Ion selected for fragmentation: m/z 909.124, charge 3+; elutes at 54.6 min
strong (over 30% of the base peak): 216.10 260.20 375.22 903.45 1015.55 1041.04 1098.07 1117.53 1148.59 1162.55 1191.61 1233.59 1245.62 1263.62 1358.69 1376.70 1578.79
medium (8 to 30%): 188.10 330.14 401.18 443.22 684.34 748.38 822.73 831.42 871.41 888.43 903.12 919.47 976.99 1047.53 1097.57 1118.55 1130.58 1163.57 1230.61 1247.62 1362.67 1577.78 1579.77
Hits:
- NTQGMLKDTQLHLDDALRGQDDLK (confidence 99%)
Modified residues: none | Chemical formula: C113H189N35O41S | Bond coverage: 17 of 23 | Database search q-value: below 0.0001
Ions assigned: a2 188.10; b2 216.10; y2 260.20; y3 375.22; b4 401.18; b12²⁺ 684.34; y13²⁺ 748.38; y7 831.42; b8-NH3 871.41; b8 888.43; p-H2O³⁺ 903.12; p-NH3³⁺ 903.45; y16²⁺ 919.47; y17²⁺ 976.99; y9 1015.55; y18²⁺ 1041.04; y19²⁺ 1097.57; y19²⁺ isotope 1098.07; b10 1117.53; b20²⁺ 1118.55; y10 1130.58; y21²⁺ 1191.61; b11 1230.61; b22²⁺ 1233.59; y11 1245.62; y12 1358.69; b14-H2O 1577.78; b14-H2O isotope 1578.79

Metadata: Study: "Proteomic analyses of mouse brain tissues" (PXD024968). The sample under study is from Mus musculus. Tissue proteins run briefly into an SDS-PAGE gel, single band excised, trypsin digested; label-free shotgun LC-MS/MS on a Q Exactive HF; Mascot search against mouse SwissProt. The digest was prepared with trypsin. The spectra come from Q Exactive HF, and fragmentation was by HCD.